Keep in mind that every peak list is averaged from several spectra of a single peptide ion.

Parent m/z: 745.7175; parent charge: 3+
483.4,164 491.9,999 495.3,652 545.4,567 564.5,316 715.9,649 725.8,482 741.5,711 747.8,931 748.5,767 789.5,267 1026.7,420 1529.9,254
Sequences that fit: {"RM(ox)GYVQTHGYVWVPPTLSK": 0.60}
Labelled peaks: 495.3 [b8++], 545.4 [y5+], 564.5 [b14+++], 741.5 [y7+], 747.8 [b12++], 1026.7 [y9+]

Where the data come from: This one is from Zea mays. Fragmentation type: HCD. Fragment tolerance: 0.5 m/z.